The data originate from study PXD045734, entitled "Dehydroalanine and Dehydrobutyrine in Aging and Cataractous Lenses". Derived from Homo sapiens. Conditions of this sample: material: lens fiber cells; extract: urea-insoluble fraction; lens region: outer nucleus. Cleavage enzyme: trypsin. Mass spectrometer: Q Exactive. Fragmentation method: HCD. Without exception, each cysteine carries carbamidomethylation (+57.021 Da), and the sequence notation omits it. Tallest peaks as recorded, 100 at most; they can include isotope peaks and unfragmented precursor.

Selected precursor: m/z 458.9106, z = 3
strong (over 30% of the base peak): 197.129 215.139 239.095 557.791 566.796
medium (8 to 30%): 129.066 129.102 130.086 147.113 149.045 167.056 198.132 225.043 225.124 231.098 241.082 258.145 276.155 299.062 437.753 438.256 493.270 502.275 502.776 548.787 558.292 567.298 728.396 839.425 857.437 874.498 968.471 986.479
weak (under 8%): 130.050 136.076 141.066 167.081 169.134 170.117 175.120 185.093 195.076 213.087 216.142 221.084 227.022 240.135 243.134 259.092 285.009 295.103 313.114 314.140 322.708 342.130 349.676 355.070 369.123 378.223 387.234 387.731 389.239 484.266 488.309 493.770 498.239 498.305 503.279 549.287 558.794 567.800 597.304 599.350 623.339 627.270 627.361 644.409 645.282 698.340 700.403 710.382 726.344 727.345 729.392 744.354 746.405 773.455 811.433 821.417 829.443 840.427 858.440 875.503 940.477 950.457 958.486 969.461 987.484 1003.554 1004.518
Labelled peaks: [(557.791, "y9-H2O 2+"), (566.796, "y9 2+"), (215.139, "a2"), (129.102, "y1-H2O"), (147.113, "y1"), (437.753, "y7 2+"), (130.086, "y1-NH3"), (502.275, "y8 2+"), (558.292, "y9-H2O 2+ isotope"), (258.145, "y2-H2O"), (567.298, "y9 2+ isotope"), (493.270, "y8-H2O 2+"), (874.498, "y7"), (986.479, "b8"), (276.155, "y2"), (502.776, "y8 2+ isotope"), (968.471, "b8-H2O"), (225.124, "b2-H2O"), (438.256, "y7 2+ isotope"), (322.708, "y5 2+"), (387.234, "y6 2+"), (493.770, "y8-H2O 2+ isotope"), (875.503, "y7 isotope"), (389.239, "y3"), (243.134, "b2"), (987.484, "b8 isotope"), (644.409, "y5"), (773.455, "y6"), (969.461, "b8-NH3"), (498.305, "ERVL internal"), (567.800, "y9 2+ 2nd isotope"), (958.486, "a8"), (558.794, "y9-H2O 2+ 2nd isotope"), (623.339, "y10 2+"), (216.142, "a2 isotope"), (488.309, "y4"), (503.279, "y8 2+ 2nd isotope"), (378.223, "y6-H2O 2+")]
Potential peptides:
1) EIEETERVLEK - 99%
Modified residues: none
Monoisotopic mass: 1373.7038 Da
Matched intensity: 48%
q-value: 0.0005
Protein match: Filensin (BFSP1, Q12934)
Protein positions: 277-287
Precursor neutral mass: 1373.710 Da